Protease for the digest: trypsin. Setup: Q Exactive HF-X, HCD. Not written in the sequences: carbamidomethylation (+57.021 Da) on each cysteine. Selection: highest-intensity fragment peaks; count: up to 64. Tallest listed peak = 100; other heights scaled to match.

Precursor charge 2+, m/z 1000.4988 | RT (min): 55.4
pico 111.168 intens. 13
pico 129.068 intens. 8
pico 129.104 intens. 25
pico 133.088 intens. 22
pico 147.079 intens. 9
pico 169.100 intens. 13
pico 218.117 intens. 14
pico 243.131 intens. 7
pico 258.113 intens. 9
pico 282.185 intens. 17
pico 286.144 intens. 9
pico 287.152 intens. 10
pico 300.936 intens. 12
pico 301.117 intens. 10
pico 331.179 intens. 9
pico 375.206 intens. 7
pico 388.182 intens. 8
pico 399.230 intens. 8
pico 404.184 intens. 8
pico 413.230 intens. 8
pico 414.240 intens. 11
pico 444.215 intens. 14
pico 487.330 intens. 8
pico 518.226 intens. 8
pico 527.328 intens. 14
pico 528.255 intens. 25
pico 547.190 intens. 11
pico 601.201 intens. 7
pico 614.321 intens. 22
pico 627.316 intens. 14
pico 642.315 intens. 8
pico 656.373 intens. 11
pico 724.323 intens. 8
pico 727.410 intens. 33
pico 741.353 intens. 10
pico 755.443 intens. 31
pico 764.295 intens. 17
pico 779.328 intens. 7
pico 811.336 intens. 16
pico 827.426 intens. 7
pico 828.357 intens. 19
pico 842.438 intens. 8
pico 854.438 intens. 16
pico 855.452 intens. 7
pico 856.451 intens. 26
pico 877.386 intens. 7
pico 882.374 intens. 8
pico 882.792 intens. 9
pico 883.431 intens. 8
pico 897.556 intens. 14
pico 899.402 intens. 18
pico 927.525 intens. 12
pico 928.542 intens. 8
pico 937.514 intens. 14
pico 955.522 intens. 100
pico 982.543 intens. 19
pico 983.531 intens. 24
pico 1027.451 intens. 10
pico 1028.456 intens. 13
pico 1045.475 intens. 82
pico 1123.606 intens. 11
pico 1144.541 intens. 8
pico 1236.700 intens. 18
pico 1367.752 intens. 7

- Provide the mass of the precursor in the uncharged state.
  It is 1998.983 Da, since (m/z − 1.00728) × 2 gives that value.

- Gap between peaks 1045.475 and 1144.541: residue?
  Gap: 99.066 | Match: valine (V) | Residue mass: 99.068

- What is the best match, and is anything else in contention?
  {"AEKDGLIEVPAIMDNGEAGA": "99%"}

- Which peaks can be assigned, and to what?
  y2: 147.079
y3: 218.117
y5: 404.184
y6: 518.226
y8: 764.295
y9: 877.386
y11: 1045.475
y12: 1144.541
b4: 444.215
b6: 614.321
b7: 727.410
b8: 856.451
b9: 955.522
b11: 1123.606
b12: 1236.700
b13: 1367.752
b16(2+): 827.426
y2-H2O: 129.068
y11-H2O: 1027.451
y11-NH3: 1028.456
b9-H2O: 937.514
b17-NH3(2+): 883.431
a9: 927.525
int PA: 169.100
int GEA: 258.113
int PAI: 282.185
int DGL: 286.144
int NGE: 301.117
int DGLI: 399.230
int PAIM: 413.230
int KDGL: 414.240
int PAIMD: 528.255

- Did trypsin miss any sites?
  Missed cleavage count: 1; located after K3.